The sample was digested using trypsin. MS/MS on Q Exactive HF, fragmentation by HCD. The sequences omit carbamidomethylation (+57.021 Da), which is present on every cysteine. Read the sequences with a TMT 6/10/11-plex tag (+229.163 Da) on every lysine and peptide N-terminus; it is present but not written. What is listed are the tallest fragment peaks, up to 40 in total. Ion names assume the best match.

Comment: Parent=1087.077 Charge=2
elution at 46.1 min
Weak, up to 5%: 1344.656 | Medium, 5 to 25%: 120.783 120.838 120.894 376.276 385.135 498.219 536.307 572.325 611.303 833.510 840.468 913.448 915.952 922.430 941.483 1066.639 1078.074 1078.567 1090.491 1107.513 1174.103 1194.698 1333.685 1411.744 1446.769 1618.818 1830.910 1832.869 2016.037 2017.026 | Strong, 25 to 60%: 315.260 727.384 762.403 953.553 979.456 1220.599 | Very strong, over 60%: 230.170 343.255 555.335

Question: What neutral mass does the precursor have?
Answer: 2172.139 Da. Working: subtract the proton mass 1.00728 from the m/z, then multiply by 2.

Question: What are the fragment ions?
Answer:
230.170 whole tag
315.260 a1
343.255 b1
376.276 y1
385.135 internal PDGD
498.219 internal PDGDL
536.307 y2
555.335 b3
611.303 internal PDGDLI
727.384 b5
762.403 y4
840.468 b6
915.952 y14 2+
922.430 y5
953.553 b7
979.456 y6
1066.639 b8
1078.074 p-H2O 2+
1078.567 p-NH3 2+
1090.491 y7-NH3
1107.513 y7
1194.698 b9
1220.599 y8
1333.685 y9
1411.744 b11
1446.769 y10
1618.818 y12
1830.910 y14

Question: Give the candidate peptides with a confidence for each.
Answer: LPDGDLIIQGCPECK
ID confidence: 99%

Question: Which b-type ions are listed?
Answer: b1, b3, b5, b6, b7, b8, b9 and b11.

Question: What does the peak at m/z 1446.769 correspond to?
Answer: m/z 1446.769 is due to y10, that is, the last 10 residues (LIIQGCPECK), charge 1+.